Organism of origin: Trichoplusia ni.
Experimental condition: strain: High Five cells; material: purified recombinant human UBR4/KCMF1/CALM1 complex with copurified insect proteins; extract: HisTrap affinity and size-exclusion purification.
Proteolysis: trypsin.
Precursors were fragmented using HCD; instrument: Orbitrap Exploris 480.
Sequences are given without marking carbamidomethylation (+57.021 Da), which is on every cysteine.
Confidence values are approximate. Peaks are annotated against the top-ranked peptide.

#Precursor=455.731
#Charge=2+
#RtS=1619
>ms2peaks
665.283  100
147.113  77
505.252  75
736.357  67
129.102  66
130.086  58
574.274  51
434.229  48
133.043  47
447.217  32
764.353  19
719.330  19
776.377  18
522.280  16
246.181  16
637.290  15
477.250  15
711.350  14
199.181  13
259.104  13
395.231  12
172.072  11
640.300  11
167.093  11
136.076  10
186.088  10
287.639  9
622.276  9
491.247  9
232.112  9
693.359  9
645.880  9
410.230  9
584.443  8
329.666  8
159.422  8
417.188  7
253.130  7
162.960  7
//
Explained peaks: 147.11 is y1 +K, 246.18 is y2 +V, 477.25 is y4 +AC, 711.35 is y6 +AY, 505.25 is b4, 253.13 is b4^2, 665.28 is b5 +C, 764.35 is b6 +V, 129.10 is y1-H2O, 130.09 is y1-NH3, 417.19 is b3-NH3, 637.29 is a5, 736.36 is a6, 447.22 is parent-NH3^2, 133.04 is imm C(cam), 136.08 is imm Y
Best candidate: [Carbamyl]-RAYACVK
Confidence: 90%
Formula: C38H63N13O11S | Matched intensity: 66% | Bonds covered: 5 of 6 | Source protein: Probable ubiquitin carboxyl-terminal hydrolase FAF-X (LOC113493011, A0A7E5VE91) | Protein positions: 31-37 | Protein's organism: Trichoplusia ni | Order taken from the database: A2-Y3